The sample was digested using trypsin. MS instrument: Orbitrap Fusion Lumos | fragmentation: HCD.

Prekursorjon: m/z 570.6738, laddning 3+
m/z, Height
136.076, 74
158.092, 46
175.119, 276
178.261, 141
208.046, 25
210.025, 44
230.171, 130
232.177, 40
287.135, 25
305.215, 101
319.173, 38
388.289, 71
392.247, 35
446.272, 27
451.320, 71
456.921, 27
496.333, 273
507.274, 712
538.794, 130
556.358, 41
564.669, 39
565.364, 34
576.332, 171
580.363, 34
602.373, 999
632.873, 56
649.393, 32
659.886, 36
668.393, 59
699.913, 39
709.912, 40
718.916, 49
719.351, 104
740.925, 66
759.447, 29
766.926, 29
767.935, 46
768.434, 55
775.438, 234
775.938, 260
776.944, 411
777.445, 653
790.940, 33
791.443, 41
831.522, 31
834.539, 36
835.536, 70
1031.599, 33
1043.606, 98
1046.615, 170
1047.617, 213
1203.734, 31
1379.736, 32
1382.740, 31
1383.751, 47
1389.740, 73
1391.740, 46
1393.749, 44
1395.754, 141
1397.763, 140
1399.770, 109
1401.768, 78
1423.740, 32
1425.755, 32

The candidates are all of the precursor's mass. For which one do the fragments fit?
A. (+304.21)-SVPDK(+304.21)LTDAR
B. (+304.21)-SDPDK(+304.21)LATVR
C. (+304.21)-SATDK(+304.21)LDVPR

Option B. b and y ion matches: 3 for A, 13 for B and 3 for C.

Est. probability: 99%
Annotated peaks: 175.119 = y1 | 446.272 = y4 | 496.333 = y6++ | 1203.734 = y8 | 602.373 = y8++ | 659.886 = y9++ | 392.247 = b1 | 507.274 = b2 | 719.351 = b4 | 576.332 = b5++ | 632.873 = b6++ | 668.393 = b7++ | 718.916 = b8++ | 158.092 = y1-NH3 | 709.912 = b8-H2O++ | 759.447 = b9-H2O++ | 564.669 = parent-H2O+++ | 305.215 = whole tag